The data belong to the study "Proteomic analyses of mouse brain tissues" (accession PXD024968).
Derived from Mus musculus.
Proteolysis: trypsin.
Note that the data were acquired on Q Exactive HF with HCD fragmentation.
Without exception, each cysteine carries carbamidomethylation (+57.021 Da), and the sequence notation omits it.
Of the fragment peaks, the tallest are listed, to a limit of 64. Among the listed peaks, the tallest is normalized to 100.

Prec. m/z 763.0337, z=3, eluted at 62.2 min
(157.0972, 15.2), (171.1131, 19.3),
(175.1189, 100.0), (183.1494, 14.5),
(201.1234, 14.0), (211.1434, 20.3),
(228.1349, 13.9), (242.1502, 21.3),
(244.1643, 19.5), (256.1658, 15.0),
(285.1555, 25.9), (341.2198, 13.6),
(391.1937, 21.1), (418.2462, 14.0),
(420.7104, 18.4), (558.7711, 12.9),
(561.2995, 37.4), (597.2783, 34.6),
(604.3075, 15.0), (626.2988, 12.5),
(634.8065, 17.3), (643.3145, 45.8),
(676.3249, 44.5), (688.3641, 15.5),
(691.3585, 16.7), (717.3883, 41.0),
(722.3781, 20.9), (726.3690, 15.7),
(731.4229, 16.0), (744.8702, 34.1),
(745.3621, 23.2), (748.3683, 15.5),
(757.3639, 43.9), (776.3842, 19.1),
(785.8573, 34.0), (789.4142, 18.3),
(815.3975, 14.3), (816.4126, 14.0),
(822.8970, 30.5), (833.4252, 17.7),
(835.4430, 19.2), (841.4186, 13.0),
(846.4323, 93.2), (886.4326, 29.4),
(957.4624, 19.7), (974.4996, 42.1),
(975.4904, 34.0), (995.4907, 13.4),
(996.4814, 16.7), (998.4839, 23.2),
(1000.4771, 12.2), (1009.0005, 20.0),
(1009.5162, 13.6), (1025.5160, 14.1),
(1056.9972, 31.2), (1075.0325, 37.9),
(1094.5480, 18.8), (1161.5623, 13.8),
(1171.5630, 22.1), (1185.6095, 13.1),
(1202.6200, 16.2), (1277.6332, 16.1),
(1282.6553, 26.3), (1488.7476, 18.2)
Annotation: y1 (175.1189) | y5 (604.3075) | y6 (717.3883) | y8 (995.4907) | y9 (1094.5480) | y15++ (822.8970) | b7 (643.3145) | b9 (815.3975) | b10 (886.4326) | b13++ (597.2783) | b16++ (785.8573) | b21++ (1056.9972) | parent-NH3+++ (757.3639) | AAV internal (242.1502)
Leading candidate: RGTGGVDTAAVADVYDISNIDR and a sodium ion in place of a proton (+21.982 Da), position not fixed by the fragments - 40% or anything else - 60%
Observed mass: 2286.079 Da